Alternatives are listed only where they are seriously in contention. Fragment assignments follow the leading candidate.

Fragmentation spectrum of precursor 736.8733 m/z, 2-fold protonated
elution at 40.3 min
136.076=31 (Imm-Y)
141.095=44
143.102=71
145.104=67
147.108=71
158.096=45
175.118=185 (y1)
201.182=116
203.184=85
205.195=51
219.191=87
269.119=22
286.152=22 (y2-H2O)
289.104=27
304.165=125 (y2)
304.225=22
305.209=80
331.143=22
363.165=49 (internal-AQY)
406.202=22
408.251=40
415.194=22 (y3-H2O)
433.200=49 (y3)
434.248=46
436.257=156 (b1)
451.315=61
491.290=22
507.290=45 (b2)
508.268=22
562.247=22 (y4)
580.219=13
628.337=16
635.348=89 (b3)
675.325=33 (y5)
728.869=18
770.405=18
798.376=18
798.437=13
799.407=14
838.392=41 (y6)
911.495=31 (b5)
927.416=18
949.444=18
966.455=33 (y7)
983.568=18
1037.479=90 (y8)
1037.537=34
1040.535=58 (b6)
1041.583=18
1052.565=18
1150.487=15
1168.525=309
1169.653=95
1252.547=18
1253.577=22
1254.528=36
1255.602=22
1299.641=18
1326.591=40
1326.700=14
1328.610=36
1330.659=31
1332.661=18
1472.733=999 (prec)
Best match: [iTRAQ8plex]-MAQYLEEER
Match confidence: very strong
Also possible: nothing close
Molecular formula: C56[13C]7H101N16[15N]O21S; Error: +2.5 ppm; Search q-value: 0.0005; Order not fixed by the main ion series: none

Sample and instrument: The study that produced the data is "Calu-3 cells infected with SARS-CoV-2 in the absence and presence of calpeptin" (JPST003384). Sample source (organism): Homo sapiens. Proteolysis was carried out with trypsin. Instrument | TripleTOF 5600.